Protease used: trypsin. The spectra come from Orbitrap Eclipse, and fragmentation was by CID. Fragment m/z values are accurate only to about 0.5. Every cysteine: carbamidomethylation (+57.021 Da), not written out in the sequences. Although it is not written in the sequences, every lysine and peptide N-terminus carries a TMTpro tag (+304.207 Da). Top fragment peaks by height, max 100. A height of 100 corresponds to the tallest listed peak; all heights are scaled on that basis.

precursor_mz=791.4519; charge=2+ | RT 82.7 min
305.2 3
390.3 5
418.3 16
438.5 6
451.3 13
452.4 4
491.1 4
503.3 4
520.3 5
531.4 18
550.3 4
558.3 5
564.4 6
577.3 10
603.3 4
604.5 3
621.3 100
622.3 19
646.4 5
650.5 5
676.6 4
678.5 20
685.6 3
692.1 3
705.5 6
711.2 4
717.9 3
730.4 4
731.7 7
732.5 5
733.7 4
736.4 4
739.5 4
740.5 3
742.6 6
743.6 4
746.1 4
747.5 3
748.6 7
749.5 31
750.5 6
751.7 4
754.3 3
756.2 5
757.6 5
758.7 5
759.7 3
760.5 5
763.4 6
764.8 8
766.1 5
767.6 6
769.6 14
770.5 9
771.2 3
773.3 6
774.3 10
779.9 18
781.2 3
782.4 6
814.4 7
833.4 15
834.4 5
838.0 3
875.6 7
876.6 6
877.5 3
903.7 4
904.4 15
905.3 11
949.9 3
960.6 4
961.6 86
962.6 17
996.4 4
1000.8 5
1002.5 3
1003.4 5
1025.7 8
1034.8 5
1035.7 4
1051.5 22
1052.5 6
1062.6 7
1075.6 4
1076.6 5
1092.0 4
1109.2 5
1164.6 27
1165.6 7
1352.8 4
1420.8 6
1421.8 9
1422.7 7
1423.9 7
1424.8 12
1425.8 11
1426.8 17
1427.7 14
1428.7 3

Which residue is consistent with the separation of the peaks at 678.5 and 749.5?
Peak-to-peak difference 71.0; matches alanine (A), residue mass 71.0.

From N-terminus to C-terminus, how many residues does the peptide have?
Residue count: 11.

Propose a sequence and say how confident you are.
LLFAPDTPFTR
ID confidence: 99%

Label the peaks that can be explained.
520.3	y4
621.3	y5
736.4	y6
833.4	y7
904.4	y8
1051.5	y9
1164.6	y10
418.3	b1
531.4	b2
678.5	b3
749.5	b4
961.6	b6
1062.6	b7
603.3	y5-H2O
390.3	a1
650.5	a3
622.3	y5 M+1
750.5	b4 M+1
834.4	y7 M+1
962.6	b6 M+1
1052.5	y9 M+1
1165.6	y10 M+1

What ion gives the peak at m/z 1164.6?
m/z 1164.6: y10, the last 10 residues (LFAPDTPFTR), charge 1+.

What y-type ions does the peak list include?
y4, y5, y6, y7, y8, y9 and y10.

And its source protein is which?
Phospholipid-transporting ATPase ABCA7 (ABCA7, Q8IZY2), residues 295 to 305.